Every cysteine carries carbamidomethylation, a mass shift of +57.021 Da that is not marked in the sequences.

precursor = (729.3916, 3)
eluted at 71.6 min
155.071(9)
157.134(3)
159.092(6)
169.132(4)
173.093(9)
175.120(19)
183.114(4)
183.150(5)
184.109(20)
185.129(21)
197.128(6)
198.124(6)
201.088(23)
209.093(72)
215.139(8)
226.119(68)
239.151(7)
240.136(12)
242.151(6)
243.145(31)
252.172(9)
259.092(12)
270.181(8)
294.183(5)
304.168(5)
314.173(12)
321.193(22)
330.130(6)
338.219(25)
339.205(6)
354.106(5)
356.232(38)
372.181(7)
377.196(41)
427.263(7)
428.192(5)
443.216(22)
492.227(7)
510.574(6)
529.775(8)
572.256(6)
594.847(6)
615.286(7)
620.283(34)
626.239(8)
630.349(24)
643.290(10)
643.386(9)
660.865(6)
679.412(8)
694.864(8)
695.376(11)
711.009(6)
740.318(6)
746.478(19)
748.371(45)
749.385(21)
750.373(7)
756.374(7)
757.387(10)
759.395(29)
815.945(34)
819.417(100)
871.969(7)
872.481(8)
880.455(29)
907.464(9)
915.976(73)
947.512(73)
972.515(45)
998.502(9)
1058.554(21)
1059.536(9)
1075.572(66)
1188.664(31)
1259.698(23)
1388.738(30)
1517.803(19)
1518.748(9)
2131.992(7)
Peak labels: y1 (175.120), y3 (377.196), y4 (492.227), y5 (620.283), y6 (748.371), y7 (819.417), y8 (947.512), y9 (1075.572), y10 (1188.664), y11 (1259.698), y11++ (630.349), y12 (1388.738), y12++ (694.864), y13 (1517.803), y13++ (759.395), y14++ (815.945), y15++ (880.455), y16++ (915.976), y17++ (972.515), b2 (243.145), b3 (356.232), b4 (427.263), b9 (998.502), y9-NH3 (1058.554), y9-NH3++ (529.775), y13-H2O++ (750.373), y16-NH3++ (907.464), b2-NH3 (226.119), b3-H2O (338.219), b3-NH3 (339.205), internal LA-CO (157.134), internal AE-CO (173.093), internal LA (185.129), internal AE (201.088), internal LQ (242.151), internal EE (259.092), internal LAE (314.173), internal EEA (330.130), internal ELE (372.181), internal AELE (443.216)
Suggested sequence: NKLAELEEALQKAKQDMAR
Certainty: 0.99
Other possibilities: none found
Theoretical neutral mass: 2185.1525 Da
Explained intensity: 73%
Source protein: Keratin, type II cytoskeletal 5 (KRT5, P13647)
Residues: 430-448

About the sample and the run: Sample: Homo sapiens. Sample details: material: cultured colon cancer cells; method: Q Exactive LC-MS/MS. Proteins were proteolysed with trypsin. The fragmentation method was HCD.